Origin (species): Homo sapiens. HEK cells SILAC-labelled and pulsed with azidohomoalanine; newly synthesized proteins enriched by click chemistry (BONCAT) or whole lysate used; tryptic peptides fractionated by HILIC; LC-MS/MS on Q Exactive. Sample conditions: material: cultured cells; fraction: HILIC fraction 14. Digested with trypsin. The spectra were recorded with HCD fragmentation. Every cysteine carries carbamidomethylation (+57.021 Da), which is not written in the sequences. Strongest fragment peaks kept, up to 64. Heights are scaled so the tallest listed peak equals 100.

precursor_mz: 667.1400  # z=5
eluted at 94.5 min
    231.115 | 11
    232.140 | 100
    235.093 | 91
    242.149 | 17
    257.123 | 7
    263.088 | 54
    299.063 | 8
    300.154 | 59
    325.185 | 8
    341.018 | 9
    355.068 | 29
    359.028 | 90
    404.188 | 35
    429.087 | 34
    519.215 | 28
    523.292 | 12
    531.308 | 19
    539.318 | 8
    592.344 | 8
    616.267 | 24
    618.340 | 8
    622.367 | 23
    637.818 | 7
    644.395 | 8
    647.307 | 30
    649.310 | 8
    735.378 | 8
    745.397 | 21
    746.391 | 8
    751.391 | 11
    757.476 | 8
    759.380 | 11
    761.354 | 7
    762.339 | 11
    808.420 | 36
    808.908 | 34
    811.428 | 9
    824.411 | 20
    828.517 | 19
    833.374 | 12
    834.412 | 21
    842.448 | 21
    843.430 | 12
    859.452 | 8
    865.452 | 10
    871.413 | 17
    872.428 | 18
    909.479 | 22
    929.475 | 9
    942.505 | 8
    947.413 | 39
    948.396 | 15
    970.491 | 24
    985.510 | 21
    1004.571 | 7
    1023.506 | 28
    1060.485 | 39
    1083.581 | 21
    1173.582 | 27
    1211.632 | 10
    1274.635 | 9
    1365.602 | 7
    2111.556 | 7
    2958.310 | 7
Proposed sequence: MMVGN(+0.98)NLKDTQLQQIVDKTIINADKDGDGR, speculative; or MMVGNN(+0.98)LKDTQLQQIVDKTIINADKDGDGR, speculative; or MMVGNNLKDTQLQQIVDKTIINADKDGDGR picked at isotope +1, speculative; or MMVGNNLKDTQLQ(+0.98)QIVDKTIINADKDGDGR, speculative
Fragment annotation for the first candidate:
    231.115 | 11 "int. MV"
    232.140 | 100 "y2"
    235.093 | 91 "a2"
    242.149 | 17 "int. QL"
    257.123 | 7 "int. QQ"
    263.088 | 54 "b2"
    299.063 | 8 "?"
    300.154 | 59 "?"
    325.185 | 8 "?"
    341.018 | 9 "?"
    355.068 | 29 "?"
    359.028 | 90 "?"
    404.188 | 35 "y4"
    429.087 | 34 "?"
    519.215 | 28 "y5"
    523.292 | 12 "?"
    531.308 | 19 "?"
    539.318 | 8 "?"
    592.344 | 8 "?"
    616.267 | 24 "?"
    618.340 | 8 "?"
    622.367 | 23 "?"
    637.818 | 7 "y12^2+"
    644.395 | 8 "?"
    647.307 | 30 "y6"
    649.310 | 8 "?"
    735.378 | 8 "?"
    745.397 | 21 "?"
    746.391 | 8 "?"
    751.391 | 11 "?"
    757.476 | 8 "?"
    759.380 | 11 "y14^2+"
    761.354 | 7 "?"
    762.339 | 11 "y7"
    808.420 | 36 "?"
    808.908 | 34 "y15^2+"
    811.428 | 9 "?"
    824.411 | 20 "?"
    828.517 | 19 "?"
    833.374 | 12 "y8"
    834.412 | 21 "?"
    842.448 | 21 "?"
    843.430 | 12 "?"
    859.452 | 8 "?"
    865.452 | 10 "y16^2+"
    871.413 | 17 "b8-H2O"
    872.428 | 18 "?"
    909.479 | 22 "?"
    929.475 | 9 "y17^2+"
    942.505 | 8 "?"
    947.413 | 39 "y9"
    948.396 | 15 "?"
    970.491 | 24 "?"
    985.510 | 21 "?"
    1004.571 | 7 "?"
    1023.506 | 28 "?"
    1060.485 | 39 "y10"
    1083.581 | 21 "?"
    1173.582 | 27 "y11"
    1211.632 | 10 "?"
    1274.635 | 9 "y12"
    1365.602 | 7 "?"
    2111.556 | 7 "?"
    2958.310 | 7 "?"